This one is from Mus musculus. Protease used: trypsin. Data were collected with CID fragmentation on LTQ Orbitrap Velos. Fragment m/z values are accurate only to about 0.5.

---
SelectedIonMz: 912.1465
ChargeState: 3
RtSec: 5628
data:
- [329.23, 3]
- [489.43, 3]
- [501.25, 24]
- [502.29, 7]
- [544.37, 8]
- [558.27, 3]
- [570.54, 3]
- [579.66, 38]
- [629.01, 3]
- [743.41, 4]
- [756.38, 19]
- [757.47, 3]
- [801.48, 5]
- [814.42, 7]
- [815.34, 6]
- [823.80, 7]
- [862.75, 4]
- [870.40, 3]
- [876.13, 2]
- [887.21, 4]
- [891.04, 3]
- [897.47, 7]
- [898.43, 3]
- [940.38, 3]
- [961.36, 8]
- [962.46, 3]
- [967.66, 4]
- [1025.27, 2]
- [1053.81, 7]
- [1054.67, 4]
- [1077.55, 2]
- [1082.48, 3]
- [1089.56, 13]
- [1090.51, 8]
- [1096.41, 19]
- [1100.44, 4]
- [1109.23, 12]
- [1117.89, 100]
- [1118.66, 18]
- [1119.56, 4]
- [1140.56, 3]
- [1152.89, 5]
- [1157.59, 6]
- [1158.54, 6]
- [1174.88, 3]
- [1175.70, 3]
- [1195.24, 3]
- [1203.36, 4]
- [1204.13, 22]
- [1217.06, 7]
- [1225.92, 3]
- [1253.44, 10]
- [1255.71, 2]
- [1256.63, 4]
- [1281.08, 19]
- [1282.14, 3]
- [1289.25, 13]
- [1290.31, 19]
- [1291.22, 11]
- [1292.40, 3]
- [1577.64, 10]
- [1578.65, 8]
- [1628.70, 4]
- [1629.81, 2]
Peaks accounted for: 544.37: y(4), 801.48: y(6) +QE, 1157.59: y(9) +SLR, 579.66: y(9)(2+), 1117.89: y(20)(2+), 329.23: b(1) +[TMT6plex]-V, 501.25: b(3) +GD, 558.27: b(4) +G, 743.41: b(7) +AGG, 814.42: b(8) +A, 1089.56: b(10) +FQ, 1577.64: b(14), 967.66: b(17)(2+) +SLR, 1096.41: b(19)(2+) +QE, 1281.08: b(22)(2+) +LQQ, 1140.56: y(9)-NH3, 1255.71: y(10)-NH3, 502.29: b(3) isotope, 1090.51: b(10) isotope, 1578.65: b(14) isotope
Best hit: [TMT6plex]-VGDGAGGAFQPYLDSLRQELQQR [0.99]
Modified residues: a TMT 6/10/11-plex tag on the N-terminus; Formula: C116[13C]4H189N34[15N]O38; Bonds covered: 10 of 22; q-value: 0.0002; Protein: Signal recognition particle receptor subunit beta (Srprb, P47758); Protein's organism: Mus musculus